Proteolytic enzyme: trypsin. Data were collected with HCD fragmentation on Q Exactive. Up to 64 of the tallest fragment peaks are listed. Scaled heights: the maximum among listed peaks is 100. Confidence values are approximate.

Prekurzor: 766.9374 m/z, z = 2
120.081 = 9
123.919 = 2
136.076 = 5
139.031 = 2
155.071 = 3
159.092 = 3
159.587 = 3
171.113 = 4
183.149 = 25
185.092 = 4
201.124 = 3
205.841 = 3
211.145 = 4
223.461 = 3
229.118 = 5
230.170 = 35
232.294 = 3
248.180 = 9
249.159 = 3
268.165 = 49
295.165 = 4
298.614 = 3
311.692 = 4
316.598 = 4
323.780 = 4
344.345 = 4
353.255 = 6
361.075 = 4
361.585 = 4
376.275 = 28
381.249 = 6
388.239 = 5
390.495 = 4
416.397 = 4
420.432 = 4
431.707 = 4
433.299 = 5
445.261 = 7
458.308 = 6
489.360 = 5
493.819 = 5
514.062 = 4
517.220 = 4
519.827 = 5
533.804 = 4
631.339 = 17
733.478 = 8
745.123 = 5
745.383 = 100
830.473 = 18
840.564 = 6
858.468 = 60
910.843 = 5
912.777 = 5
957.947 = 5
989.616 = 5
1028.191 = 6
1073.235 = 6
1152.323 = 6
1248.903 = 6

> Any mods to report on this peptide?
Yes, namely a TMT 6/10/11-plex tag on the N-terminus and a TMT 6/10/11-plex tag on K10.

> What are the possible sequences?
(+229.16)-SAGWNIPMAK(+229.16) - good

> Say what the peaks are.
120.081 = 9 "n/a"
123.919 = 2 "n/a"
136.076 = 5 "n/a"
139.031 = 2 "n/a"
155.071 = 3 "n/a"
159.092 = 3 "imm W"
159.587 = 3 "n/a"
171.113 = 4 "n/a"
183.149 = 25 "n/a"
185.092 = 4 "n/a"
201.124 = 3 "n/a"
205.841 = 3 "n/a"
211.145 = 4 "n/a"
223.461 = 3 "n/a"
229.118 = 5 "n/a"
230.170 = 35 "whole tag"
232.294 = 3 "n/a"
248.180 = 9 "n/a"
249.159 = 3 "n/a"
268.165 = 49 "n/a"
295.165 = 4 "n/a"
298.614 = 3 "n/a"
311.692 = 4 "n/a"
316.598 = 4 "n/a"
323.780 = 4 "n/a"
344.345 = 4 "n/a"
353.255 = 6 "n/a"
361.075 = 4 "n/a"
361.585 = 4 "n/a"
376.275 = 28 "y1"
381.249 = 6 "n/a"
388.239 = 5 "b2"
390.495 = 4 "n/a"
416.397 = 4 "n/a"
420.432 = 4 "n/a"
431.707 = 4 "n/a"
433.299 = 5 "n/a"
445.261 = 7 "b3"
458.308 = 6 "n/a"
489.360 = 5 "n/a"
493.819 = 5 "n/a"
514.062 = 4 "n/a"
517.220 = 4 "n/a"
519.827 = 5 "n/a"
533.804 = 4 "n/a"
631.339 = 17 "b4"
733.478 = 8 "n/a"
745.123 = 5 "n/a"
745.383 = 100 "b5"
830.473 = 18 "a6"
840.564 = 6 "n/a"
858.468 = 60 "b6"
910.843 = 5 "n/a"
912.777 = 5 "n/a"
957.947 = 5 "n/a"
989.616 = 5 "n/a"
1028.191 = 6 "n/a"
1073.235 = 6 "n/a"
1152.323 = 6 "n/a"
1248.903 = 6 "n/a"

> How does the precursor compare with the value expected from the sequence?
Theoretical m/z 766.9366; mass error +1.0 ppm.

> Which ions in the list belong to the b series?
b2, b3, b4, b5 and b6.

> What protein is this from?
Serotransferrin (TF, Q29443, Bos taurus), residues 143 to 152.

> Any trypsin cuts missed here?
None present.